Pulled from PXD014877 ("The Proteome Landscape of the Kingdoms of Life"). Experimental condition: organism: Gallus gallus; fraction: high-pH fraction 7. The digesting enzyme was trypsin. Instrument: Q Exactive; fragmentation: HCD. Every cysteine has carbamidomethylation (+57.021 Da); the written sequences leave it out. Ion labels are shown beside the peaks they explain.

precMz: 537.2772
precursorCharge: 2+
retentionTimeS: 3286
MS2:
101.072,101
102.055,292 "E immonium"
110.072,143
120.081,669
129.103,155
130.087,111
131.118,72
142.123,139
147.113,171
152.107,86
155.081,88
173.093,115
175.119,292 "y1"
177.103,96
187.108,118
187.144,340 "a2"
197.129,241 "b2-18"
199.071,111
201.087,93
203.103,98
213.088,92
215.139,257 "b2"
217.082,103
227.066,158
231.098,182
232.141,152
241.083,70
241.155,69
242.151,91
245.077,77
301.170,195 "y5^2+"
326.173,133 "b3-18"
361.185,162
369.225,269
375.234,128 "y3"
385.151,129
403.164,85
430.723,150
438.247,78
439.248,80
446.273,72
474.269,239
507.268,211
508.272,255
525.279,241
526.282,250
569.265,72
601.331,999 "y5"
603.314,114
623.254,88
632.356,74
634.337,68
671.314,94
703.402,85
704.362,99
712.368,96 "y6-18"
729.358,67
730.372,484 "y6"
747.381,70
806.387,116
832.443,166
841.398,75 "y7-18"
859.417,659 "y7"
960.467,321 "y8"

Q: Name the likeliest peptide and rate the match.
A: {"LTQ[Deamidated]EPESIR": "99%"}

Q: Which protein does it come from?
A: Clathrin light chain B (CLTB, P09497, Homo sapiens), residues 96 to 104; the same sequence is also encoded elsewhere (other genes: 6).

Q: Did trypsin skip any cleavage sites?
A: None.

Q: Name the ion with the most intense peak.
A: Peak at m/z 601.331, assigned y5: the last 5 residues (PESIR), charge 1+.

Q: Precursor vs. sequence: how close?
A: Calculated m/z 537.2773 implies an error of -0.2 ppm.